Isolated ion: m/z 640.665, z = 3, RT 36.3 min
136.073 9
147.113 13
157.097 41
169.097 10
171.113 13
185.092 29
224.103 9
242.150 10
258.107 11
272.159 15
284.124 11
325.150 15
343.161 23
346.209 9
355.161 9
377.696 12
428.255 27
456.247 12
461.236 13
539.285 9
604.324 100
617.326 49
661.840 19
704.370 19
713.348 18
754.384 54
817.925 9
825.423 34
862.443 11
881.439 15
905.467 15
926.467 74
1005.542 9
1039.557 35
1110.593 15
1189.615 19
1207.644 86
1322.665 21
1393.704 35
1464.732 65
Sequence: SPTGIAADPALTAHGVDQAK
Probability: 99%
Modifications: none; Formula: C82H134N24O29; Calculated mass: 1918.9749 Da; Share of listed intensity explained: 87%; Backbone bonds with an ion: 16 of 19; Protein: Uncharacterized protein (SMACR_00073, A0A8S8ZF66); Protein positions: 32-51; Protein's organism: Sordaria macrospora; Neutral mass: 1918.973 Da; Residues the ladder does not order: S1-P2, G15-V16, Q18-A19
Fragment assignments: 147.11 = y1 | 157.10 = a2 | 169.10 = PA internal | 171.11 = GI internal | 185.09 = b2 | 242.15 = GIA internal | 258.11 = AAD internal | 272.16 = TGI internal | 284.12 = ADP internal | 325.15 = b4-H2O | 343.16 = b4 | 346.21 = y3 | 355.16 = AADP internal | 377.70 = y7^2 | 456.25 = b5 | 461.24 = y4 | 604.32 = y12^2 | 617.33 = y6 | 661.84 = y13^2 | 713.35 = b8 | 754.38 = y7 | 817.93 = y17^2 | 825.42 = y8 | 881.44 = b10 | 926.47 = y9 | 1039.56 = y10 | 1110.59 = y11 | 1207.64 = y12 | 1322.67 = y13 | 1393.70 = y14 | 1464.73 = y15

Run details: Organism(s): Sordaria macrospora. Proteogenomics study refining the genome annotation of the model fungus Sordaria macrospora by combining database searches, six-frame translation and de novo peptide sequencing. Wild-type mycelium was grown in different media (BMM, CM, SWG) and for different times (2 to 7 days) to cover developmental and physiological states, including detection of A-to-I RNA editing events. Experimental condition: strain: R19027 (wild type); genotype: wild type; genome: PRJNA391581; material: mycelium; time: 7 days; medium: BMM liquid medium; method: trypsin digestion, pH 8. The sample was digested using trypsin.